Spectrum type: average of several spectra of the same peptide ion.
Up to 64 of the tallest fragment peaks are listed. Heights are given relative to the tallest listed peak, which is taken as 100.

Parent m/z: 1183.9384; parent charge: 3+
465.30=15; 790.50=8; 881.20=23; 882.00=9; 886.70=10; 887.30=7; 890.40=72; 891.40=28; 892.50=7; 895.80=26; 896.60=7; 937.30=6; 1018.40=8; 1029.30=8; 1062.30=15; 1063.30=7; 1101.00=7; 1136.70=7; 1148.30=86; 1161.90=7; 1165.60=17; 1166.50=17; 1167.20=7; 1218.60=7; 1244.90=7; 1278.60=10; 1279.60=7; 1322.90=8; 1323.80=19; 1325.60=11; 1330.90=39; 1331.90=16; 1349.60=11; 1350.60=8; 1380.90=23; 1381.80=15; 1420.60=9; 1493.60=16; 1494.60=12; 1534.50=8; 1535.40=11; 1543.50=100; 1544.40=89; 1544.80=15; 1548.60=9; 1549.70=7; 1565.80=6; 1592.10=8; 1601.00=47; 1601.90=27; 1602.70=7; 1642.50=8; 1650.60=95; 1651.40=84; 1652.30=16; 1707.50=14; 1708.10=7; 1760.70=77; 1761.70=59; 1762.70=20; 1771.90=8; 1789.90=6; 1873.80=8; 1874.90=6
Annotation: 890.40 (y9); 1062.30 (y11); 1218.60 (y13); 1493.60 (y16); 1760.70 (y19); 881.20 (y19++); 1873.80 (y20); 937.30 (y20++); 1136.70 (y24++); 1380.90 (y28++); 1543.50 (y31++); 1601.00 (y32++); 1650.60 (y33++); 465.30 (b4); 790.50 (b7); 1018.40 (b9); 1165.60 (b10); 1278.60 (b11); 1349.60 (b12); 1420.60 (b13); 1548.60 (b14); 1789.90 (b16); 895.80 (b16++); 1166.50 (b22++); 1244.90 (b24++); 1330.90 (b26++); 1565.80 (b31++); 1534.50 (y31-H2O++); 887.30 (b8-H2O); 1771.90 (b16-H2O); 1029.30 (b19++ or y31+++); 891.40 (y9 iso1); 1063.30 (y11 iso1); 1279.60 (b11 iso1); 1350.60 (b12 iso1); 1494.60 (y16 iso1); 1549.70 (b14 iso1); 1761.70 (y19 iso1); 1874.90 (y20 iso1)
Interpretation: HLVDPIDDIFLAAQKIPGISSTGVGDGGNELGMGR (prob. 99%)
Intensity explained: 62%
Backbone bonds with an ion: 17 of 34
Residues whose order the peaks leave open: H1-L2, P5-D7, D8-I9, P17-I19, S20-T22, G23-V24, G25-D26, G27-L31, G32-R35

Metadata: Taxonomy: Rattus norvegicus. Peptide fragmentation: CID. MS2 resolution: low (0.5 m/z tolerance).